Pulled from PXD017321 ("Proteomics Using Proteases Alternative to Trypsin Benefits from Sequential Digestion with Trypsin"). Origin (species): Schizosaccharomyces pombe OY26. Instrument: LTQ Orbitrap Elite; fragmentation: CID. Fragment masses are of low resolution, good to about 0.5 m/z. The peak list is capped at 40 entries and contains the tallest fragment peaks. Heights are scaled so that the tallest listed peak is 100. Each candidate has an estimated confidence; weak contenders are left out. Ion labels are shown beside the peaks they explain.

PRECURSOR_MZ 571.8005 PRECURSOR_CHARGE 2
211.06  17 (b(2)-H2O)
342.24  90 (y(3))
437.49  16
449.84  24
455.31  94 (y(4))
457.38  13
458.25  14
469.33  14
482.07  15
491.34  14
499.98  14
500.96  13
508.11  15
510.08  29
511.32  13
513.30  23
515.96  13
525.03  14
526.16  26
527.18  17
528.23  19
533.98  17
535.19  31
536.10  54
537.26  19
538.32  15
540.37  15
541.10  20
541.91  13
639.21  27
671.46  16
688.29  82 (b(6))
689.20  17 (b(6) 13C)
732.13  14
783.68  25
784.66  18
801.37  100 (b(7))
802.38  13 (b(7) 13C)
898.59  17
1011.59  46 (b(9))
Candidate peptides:
- DLSNEELPLI | 0.90
Explained intensity: 43% | Cleavages seen: 3 of 9 | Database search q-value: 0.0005 | Source protein: Calcium permeable stress-gated cation channel 1 (SPAC2G11.09, Q09809) | Residues: 779-788 | Protein's organism: Schizosaccharomyces pombe | Precursor neutral mass: 1141.586 Da | Residues the ladder does not order: D1-E6, P8-L9